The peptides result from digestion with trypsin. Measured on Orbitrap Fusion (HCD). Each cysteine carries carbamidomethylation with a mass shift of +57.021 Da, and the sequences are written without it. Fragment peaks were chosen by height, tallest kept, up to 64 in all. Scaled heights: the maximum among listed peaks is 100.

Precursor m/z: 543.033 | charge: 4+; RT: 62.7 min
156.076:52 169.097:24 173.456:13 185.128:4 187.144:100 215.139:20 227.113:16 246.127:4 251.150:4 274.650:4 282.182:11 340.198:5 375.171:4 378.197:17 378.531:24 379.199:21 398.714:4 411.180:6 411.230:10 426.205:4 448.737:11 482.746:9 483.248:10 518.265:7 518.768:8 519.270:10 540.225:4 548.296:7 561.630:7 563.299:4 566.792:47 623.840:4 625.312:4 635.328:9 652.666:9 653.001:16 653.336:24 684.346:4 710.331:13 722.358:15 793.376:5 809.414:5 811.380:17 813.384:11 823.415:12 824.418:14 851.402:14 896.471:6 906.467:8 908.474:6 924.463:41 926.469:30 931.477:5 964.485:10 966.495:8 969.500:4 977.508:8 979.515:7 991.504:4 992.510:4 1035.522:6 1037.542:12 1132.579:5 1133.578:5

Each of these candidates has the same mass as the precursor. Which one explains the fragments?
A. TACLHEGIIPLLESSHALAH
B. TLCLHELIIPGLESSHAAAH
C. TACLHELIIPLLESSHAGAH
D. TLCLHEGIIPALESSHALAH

TLCLHEGIIPALESSHALAH, listed as D. b and y ions with a match: 12 for A, 5 for B, 2 for C and 24 for D.

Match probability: 99%
Peak assignments: 156.08 y1, 169.10 internal PA, 185.13 internal AL, 187.14 a2, 215.14 b2, 227.11 y2, 251.15 internal LH, 274.65 y5++, 282.18 internal IPA, 340.20 y3, 375.17 b3, 378.20 y11+++, 378.53 y11+++ M+1, 411.18 internal CLH, 411.23 y4, 426.21 y8++, 482.75 y9++, 483.25 y9++ M+1, 518.27 y10++, 518.77 y10++ M+1, 519.27 b9++, 540.23 internal CLHE, 548.30 y5, 566.79 y11++, 625.31 b5, 635.33 y6, 722.36 y7, 793.38 b7-H2O, 811.38 b7, 851.40 y8, 896.47 a8, 924.46 b8, 964.49 y9, 1035.52 y10, 1037.54 b9, 1132.58 y11, 1133.58 y11 M+1